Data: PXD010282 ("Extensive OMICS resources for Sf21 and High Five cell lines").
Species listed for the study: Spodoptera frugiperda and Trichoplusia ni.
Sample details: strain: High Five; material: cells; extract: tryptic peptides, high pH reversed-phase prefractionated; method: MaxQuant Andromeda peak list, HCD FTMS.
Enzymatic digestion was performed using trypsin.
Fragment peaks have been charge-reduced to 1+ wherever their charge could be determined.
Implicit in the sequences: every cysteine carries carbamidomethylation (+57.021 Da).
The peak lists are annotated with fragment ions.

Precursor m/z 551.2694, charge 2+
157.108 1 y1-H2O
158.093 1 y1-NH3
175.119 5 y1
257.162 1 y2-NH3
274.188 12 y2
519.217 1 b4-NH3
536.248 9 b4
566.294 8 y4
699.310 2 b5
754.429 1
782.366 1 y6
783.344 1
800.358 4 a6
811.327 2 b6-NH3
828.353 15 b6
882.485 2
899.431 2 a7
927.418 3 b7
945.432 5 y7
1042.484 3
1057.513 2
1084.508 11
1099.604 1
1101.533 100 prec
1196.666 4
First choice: RYTDYEVR
ID confidence: 99%
Competing matches: none
Mods: none; Calculated monoisotopic mass: 1100.5251 Da; Mass error: -0.7 ppm; Share of listed intensity explained: 87%; Backbone bonds with an ion: 6 of 7; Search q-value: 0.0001; Stretches of unproven order: T3-D4